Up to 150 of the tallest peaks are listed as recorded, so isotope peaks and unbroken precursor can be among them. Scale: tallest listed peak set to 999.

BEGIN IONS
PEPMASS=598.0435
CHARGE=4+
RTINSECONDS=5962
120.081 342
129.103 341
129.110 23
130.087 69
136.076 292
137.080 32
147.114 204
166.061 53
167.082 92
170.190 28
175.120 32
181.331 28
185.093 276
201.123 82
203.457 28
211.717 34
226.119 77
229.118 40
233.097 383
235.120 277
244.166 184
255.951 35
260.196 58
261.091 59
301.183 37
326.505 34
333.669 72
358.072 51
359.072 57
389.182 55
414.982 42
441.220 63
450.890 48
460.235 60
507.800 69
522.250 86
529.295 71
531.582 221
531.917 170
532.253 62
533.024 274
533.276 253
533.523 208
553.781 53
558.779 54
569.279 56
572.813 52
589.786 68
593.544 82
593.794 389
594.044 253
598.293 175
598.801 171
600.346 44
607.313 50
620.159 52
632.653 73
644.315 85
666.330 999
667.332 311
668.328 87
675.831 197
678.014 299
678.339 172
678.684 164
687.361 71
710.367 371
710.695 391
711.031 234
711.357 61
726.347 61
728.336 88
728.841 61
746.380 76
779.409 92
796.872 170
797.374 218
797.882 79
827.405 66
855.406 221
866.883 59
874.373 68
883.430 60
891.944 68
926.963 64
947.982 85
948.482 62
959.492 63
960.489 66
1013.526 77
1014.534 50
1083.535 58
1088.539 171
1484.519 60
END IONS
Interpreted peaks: 666.330 y5 | 593.794 parent-NH3++++ | 233.097 a2 | 710.367 y17+++ | 129.103 y1-H2O | 667.332 y5 13C | 678.014 y16+++ | 136.076 immonium Y | 235.120 internal PH | 533.024 y17++++ | 594.044 parent-NH3++++ 13C | 533.276 y17++++ 13C | 797.374 b13-NH3++ | 533.523 y17++++ 13C2 | 147.114 y1 | 796.872 b13-H2O++ | 779.409 y6 | 728.336 b12-H2O++ | 644.315 y10-H2O++ | 947.982 y15++ | 593.544 parent-H2O++++ | 797.882 b13-NH3++ 13C | 1013.526 y8 | 226.119 internal PQ | 333.669 y5++ | 130.087 y1-NH3 | 827.405 y13++ | 441.220 y3 | 948.482 y15++ 13C | 728.841 b12-H2O++ 13C | 261.091 b2 | 569.279 y4 | 389.182 internal PQY | 1014.534 y8 13C | 137.080 immonium Y 13C
Ranked matches:
  EMPHLQYGKEYPHLPQYMK: firm, 99%
PTMs: none | Explained intensity: 54% | Taxon: Homo sapiens | Order taken from the database: E1-M2, L5-Q6, Y7-Y11, P12-H13, Y17-M18

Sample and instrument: Organism: Homo sapiens. Experimental condition: strain: MDA-MB-231 parental; material: conditioned medium (secretome); treatment: hypoxia (1% oxygen); time: 24 h; medium: serum-free DMEM; method: label-free. Digestion of the proteins employed trypsin. Fragmentation technique: HCD.